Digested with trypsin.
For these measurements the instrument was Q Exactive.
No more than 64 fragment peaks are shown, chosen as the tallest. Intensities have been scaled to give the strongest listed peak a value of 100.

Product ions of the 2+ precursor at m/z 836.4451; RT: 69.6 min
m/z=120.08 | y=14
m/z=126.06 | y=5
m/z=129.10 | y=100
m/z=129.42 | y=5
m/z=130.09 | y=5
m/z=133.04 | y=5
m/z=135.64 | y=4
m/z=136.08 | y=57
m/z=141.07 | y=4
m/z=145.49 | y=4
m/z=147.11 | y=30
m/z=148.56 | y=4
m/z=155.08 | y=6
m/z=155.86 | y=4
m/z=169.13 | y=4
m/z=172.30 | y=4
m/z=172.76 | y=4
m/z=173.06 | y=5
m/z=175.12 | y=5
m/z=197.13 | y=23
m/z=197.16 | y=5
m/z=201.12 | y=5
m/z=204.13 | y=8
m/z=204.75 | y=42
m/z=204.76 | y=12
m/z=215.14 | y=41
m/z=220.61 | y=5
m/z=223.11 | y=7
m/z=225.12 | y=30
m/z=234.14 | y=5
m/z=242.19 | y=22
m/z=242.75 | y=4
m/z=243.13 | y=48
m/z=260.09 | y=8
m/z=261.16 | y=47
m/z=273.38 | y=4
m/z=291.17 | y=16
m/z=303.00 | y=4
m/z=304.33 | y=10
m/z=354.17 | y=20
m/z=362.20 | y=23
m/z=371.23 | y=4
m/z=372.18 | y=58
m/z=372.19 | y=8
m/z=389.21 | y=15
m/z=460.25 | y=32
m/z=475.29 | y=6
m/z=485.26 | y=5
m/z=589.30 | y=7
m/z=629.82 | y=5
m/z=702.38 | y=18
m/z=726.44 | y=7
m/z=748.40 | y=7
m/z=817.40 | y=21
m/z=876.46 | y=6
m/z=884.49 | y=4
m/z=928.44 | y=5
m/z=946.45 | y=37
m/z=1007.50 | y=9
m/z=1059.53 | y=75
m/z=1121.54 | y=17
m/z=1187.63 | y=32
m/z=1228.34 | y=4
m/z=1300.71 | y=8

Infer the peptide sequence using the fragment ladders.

The precursor sits at m/z 836.4451 with charge 2+, so the neutral mass is 1670.876 Da.

y series read C-terminus first; origin at water plus a proton (19.018):
y1 147.11: +128.09 = K
y2 204.13: +57.02 = G
y3 261.16: +57.03 = G
y4 389.21: +128.05 = Q
y5 460.25: +71.04 = A
y6 589.30: +129.05 = E
y7 702.38: +113.08 = L/I
y8 817.40: +115.02 = D
y9 946.45: +129.05 = E
y10 1059.53: +113.08 = L/I
y11 1187.63: +128.10 = K
y12 1300.71: +113.08 = L/I
MH+ exceeds the last y ion by 371.17, corresponding to a gap, not read here

b ladder from the N-terminus, baseline proton = 1.007:
b2 243.13: +242.12 = a gap that may be E + L/I, or K + N (this step gives no order)
b3 372.18: +129.05 = E
b4 485.26: +113.08 = L/I
b6 726.44: +241.18 = a gap that may be K + L/I (this step gives no order)

Result: [242.12]ELKLEDLEAQGGK, incomplete where a mass is shown. Read L as L or I.

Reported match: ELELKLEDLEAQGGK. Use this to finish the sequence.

242.12 Da is EL, whose residues add up to 242.127.
Total: 1670.873 Da calculated, 1670.876 Da from the precursor.

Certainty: very strong
Assignments: y1-H2O at 129.10, y1-NH3 at 130.09, y1 at 147.11, y2 at 204.13, a2 at 215.14, b2-H2O at 225.12, internal LK at 242.19, b2 at 243.13, y3 at 261.16, b3-H2O at 354.17, internal ELK at 371.23, b3 at 372.18, y4-NH3 at 372.19, y4 at 389.21, y5 at 460.25, b4 at 485.26, y6 at 589.30, y7 at 702.38, b6 at 726.44, y8 at 817.40, y9-H2O at 928.44, y9 at 946.45, y10 at 1059.53, y11 at 1187.63, y12 at 1300.71